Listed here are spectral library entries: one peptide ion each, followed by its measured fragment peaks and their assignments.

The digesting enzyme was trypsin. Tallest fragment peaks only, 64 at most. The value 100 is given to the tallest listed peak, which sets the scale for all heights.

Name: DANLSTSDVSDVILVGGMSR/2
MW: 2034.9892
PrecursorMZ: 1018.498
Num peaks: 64
120.080 16
129.101 39
136.076 13
147.106 12
159.084 10
171.103 14
174.158 28
186.116 19
187.107 8
199.131 10
201.118 16
215.100 16
233.104 15
240.129 11
244.121 11
249.154 10
258.135 9
301.118 21 b3
328.169 20
349.235 13
507.234 30 y5
547.250 9
549.229 12
551.285 14
582.303 16
599.275 9
606.305 10 y6
683.352 22
700.312 14
719.392 18 y7
725.456 12
769.381 9
808.411 14
812.395 47
832.456 14 y8
855.396 10
883.420 9
902.441 11
907.460 11
918.438 11
925.476 52 y18 2+
934.456 8
947.486 60
954.460 10
972.481 9
994.514 12
1000.487 12
1002.613 100
1046.551 10 y10
1065.557 16
1068.633 18
1088.541 44
1101.686 13
1133.596 29 y11
1136.591 21
1201.620 18
1207.628 35
1232.590 29
1248.744 23
1347.686 14 y13
1434.733 25 y14
1535.766 14 y15
1622.824 15 y16
2018.079 16
Probability correct: 98%